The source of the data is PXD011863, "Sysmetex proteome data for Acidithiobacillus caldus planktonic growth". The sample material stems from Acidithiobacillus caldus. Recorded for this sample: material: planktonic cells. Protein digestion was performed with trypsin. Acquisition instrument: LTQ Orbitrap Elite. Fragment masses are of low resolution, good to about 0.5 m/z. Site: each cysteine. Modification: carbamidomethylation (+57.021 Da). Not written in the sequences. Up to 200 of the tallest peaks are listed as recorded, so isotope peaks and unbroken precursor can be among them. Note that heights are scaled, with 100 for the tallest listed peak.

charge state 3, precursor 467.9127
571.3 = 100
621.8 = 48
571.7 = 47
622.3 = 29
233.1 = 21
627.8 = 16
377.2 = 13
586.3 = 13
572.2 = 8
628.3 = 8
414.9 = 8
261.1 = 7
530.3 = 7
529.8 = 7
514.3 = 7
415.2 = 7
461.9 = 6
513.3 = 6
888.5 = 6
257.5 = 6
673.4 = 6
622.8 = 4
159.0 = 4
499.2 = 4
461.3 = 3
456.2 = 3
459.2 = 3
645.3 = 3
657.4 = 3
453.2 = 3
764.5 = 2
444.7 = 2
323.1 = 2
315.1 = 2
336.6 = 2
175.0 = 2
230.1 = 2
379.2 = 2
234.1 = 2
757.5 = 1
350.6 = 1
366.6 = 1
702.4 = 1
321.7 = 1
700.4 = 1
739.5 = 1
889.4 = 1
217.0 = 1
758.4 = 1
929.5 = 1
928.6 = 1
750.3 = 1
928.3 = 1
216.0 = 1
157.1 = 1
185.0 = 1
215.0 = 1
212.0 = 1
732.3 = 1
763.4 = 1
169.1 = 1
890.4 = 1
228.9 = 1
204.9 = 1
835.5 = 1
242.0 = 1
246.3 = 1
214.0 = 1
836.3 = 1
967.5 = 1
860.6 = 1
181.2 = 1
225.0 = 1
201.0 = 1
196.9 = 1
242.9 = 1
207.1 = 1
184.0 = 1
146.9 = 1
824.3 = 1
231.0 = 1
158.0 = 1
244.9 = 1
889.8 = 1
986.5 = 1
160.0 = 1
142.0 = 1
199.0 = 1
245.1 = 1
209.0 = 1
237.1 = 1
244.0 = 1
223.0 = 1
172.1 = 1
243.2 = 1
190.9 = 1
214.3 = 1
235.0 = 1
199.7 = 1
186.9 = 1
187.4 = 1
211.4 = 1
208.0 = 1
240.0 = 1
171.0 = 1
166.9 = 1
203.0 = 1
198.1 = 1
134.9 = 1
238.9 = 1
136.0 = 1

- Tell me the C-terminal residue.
  Arginine, symbol R.

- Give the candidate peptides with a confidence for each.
  FIGRPVSMHAMR
ID confidence: confident, 99%
Could also be: none

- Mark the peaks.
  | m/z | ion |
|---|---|
| 233.1 | a2 |
| 257.5 | y4++ |
| 261.1 | b2 |
| 323.1 | y5++ |
| 377.2 | y3 |
| 444.7 | b8++ |
| 461.9 | parent-H2O+++ |
| 513.3 | b9++ |
| 514.3 | y4 |
| 571.7 | y10++ |
| 627.8 | y11++ |
| 645.3 | y5 |
| 888.5 | b8 |
| 889.4 | b8 M+1 |

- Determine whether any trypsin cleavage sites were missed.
  The peptide contains none.

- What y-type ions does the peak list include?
  y3, y4, y5, y10 and y11.

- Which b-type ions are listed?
  b2, b8 and b9.